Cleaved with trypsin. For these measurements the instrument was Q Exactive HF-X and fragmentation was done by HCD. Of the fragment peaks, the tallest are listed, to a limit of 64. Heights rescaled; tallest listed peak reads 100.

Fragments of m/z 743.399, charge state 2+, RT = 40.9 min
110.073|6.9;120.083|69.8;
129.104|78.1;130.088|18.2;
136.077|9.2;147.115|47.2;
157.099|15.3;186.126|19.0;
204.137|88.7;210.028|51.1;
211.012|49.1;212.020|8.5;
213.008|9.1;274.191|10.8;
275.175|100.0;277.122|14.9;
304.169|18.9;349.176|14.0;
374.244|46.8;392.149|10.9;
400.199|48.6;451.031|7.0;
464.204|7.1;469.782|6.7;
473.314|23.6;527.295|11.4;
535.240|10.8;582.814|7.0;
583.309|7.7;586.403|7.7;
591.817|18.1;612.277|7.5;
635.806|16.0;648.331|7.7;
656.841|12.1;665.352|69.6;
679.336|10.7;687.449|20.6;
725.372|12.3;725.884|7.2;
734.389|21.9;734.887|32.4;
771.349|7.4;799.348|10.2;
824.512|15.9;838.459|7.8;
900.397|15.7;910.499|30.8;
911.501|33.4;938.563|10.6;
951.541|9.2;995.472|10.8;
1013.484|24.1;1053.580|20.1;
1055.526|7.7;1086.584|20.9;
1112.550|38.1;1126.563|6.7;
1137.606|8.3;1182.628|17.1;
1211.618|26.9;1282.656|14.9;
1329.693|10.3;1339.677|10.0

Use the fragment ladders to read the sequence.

Precursor neutral mass is 1484.783 Da (m/z 743.399, charge state 2+).

The y ladder begins at 19.018 (water plus a proton) and is read from the C-terminus:
y1 147.115: +128.097 = K
y2 204.137: +57.022 = G
y3 275.175: +71.038 = A
y4 374.244: +99.069 = V
y5 473.314: +99.070 = V
y6 586.403: +113.089 = L/I
y7 687.449: +101.046 = T
y8 824.512: +137.063 = H
y10 1053.580: +229.068 = a mass that would fit D + N
y11 1182.628: +129.048 = E
y12 1329.693: +147.065 = F
Whole peptide (MH+) minus the last y ion: 156.10 = a mass that would fit R, or G + V

Beginning at a proton (1.007), read the b ions from the N-terminus:
b? 157.099: +156.092 = a mass that would fit R, or G + V
b? 304.169: +147.070 = F
b? 799.348: +495.179 = a gap of unknown composition
b? 900.397: +101.049 = T
b? 1013.484: +113.087 = L/I
b? 1112.550: +99.066 = V
b? 1211.618: +99.068 = V
b? 1282.656: +71.038 = A
b? 1339.677: +57.021 = G
Remaining mass between the last b ion and MH+ - H2O: 128.10 = K

Reading, N- to C-terminus: [gap 156.092]FE[gap 229.068]HTLVVAGK (unresolved stretches are given as masses). Read L as L or I.

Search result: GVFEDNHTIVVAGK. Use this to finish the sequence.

156.092 Da is GV, whose residues add up to 156.090.
229.068 Da is DN, whose residues add up to 229.070.
Peptide mass: 1484.762 Da (calculated).

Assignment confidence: high, 99%
Annotated peaks:
- immonium H, 110.073
- immonium F, 120.083
- a2, 129.104
- y1-17, 130.088
- y1, 147.115
- b2, 157.099
- y2-18, 186.126
- y2, 204.137
- y3, 275.175
- internal FE, 277.122
- b3, 304.169
- y4, 374.244
- internal FED, 392.149
- y9^2, 469.782
- y5, 473.314
- y10^2, 527.295
- y11-18^2, 582.814
- y11-17^2, 583.309
- y6, 586.403
- y11^2, 591.817
- y12-17^2, 656.841
- y12^2, 665.352
- y7, 687.449
- precursor-18^2, 734.389
- precursor-17^2, 734.887
- a7, 771.349
- b7, 799.348
- y8, 824.512
- b8, 900.397
- b9-18, 995.472
- b9, 1013.484
- y10, 1053.580
- b10, 1112.550
- y11, 1182.628
- b11, 1211.618
- b12, 1282.656
- y12, 1329.693
- b13, 1339.677